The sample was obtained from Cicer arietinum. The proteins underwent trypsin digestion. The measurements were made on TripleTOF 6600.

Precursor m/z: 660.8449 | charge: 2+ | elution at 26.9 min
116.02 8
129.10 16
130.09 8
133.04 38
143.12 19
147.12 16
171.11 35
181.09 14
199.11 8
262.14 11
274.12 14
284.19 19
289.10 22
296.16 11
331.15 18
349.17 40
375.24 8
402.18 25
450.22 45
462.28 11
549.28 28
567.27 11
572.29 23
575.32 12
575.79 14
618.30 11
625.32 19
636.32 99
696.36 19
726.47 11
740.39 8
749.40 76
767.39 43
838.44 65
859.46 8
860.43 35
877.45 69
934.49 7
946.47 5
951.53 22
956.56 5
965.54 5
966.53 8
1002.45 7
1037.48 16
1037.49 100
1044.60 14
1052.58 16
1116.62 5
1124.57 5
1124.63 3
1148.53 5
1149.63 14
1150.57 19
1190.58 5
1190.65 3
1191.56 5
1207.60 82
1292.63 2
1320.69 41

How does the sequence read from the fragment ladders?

For precursor m/z 660.8449 and charge 2+: neutral mass 1319.675 Da.

y series read C-terminus first; origin at water plus a proton (19.018):
y2 262.14: +243.12 = a gap (could be D + K, or R + S, in either order)
y3 349.17: +87.03 = S
y4 450.22: +101.05 = T
y5 549.28: +99.06 = V
y6 636.32: +87.04 = S
y7 749.40: +113.08 = L/I
y8 877.45: +128.05 = Q
y9 1037.49: +160.04 = C(+57.02)
y10 1150.57: +113.08 = L/I
y11 1207.60: +57.03 = G
MH+ - last y ion: 113.08 = L/I

Here is the b series, read from the N-terminus and starting from a proton (1.007):
b2 171.11: +170.10 = a gap (could be A + V, or G + L/I, in either order)
b3 284.19: +113.08 = L/I
b5 572.29: +288.10 = a gap (could be C(+57.02) + Q, in either order)

Sequence with mass gaps: LGLC(+57.02)QLSVTS<243.12>. Mass does not tell L from I, so L stands for either.

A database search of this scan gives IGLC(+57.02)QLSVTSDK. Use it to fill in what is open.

DK weighs 243.122, for the gap of 243.12.
Peptide mass: 1319.676 Da (calculated).

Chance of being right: 0.99
Peaks accounted for:
129.10	y1-H2O
130.09	y1-NH3
133.04	Imm-C(cam)
143.12	a2
171.11	b2
262.14	y2
284.19	b3
289.10	int. C(+57.02)Q
349.17	y3
402.18	int. LC(+57.02)Q
450.22	y4
549.28	y5
567.27	y10-NH3^2+
572.29	b5
575.79	y10^2+
618.30	y6-H2O
636.32	y6
749.40	y7
859.46	y8-H2O
860.43	y8-NH3
877.45	y8
1037.49	y9
1150.57	y10
1190.58	y11-NH3
1207.60	y11